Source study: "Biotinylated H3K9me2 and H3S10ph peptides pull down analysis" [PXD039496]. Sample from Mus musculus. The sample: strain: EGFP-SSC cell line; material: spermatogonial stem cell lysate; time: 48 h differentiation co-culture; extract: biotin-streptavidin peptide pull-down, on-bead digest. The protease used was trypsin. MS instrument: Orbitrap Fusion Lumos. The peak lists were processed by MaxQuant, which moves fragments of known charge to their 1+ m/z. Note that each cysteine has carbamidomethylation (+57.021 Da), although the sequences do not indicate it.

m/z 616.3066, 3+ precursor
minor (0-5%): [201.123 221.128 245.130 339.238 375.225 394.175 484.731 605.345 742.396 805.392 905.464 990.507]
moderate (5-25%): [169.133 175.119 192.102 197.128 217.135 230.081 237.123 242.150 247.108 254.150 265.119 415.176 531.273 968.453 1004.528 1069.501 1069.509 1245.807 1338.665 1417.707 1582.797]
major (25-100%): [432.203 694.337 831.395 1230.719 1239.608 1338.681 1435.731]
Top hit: YTFPVGLTHHYVPCR
Probability correct: 99%
Modified residues: only the fixed ones; Calculated mass: 1845.8985 Da; Precursor error: -0.3 ppm; Bond coverage: 11 of 14; Source protein: ATP-dependent RNA helicase DDX51 (Ddx51, Q6P9R1); Protein's organism: Mus musculus; Residues whose order the peaks leave open: Y1-T2, G6-L7, P13-C14
Identified fragments: y1 (175.119), y3 (432.203), y4 (531.273), y5 (694.337), y6 (831.395), y7 (968.453), y7++ (484.731), y8 (1069.501), y10 (1239.608), y11 (1338.681), y12 (1435.731), y13 (1582.797), b2 (265.119), y3-NH3 (415.176), y12-H2O (1417.707), b2-H2O (247.108), b3-H2O (394.175), a2 (237.123), int(PV-CO) (169.133), int(PV) (197.128), int(FP-CO) (217.135), int(FP) (245.130), int(PVG) (254.150), int(PVGLTH) (605.345)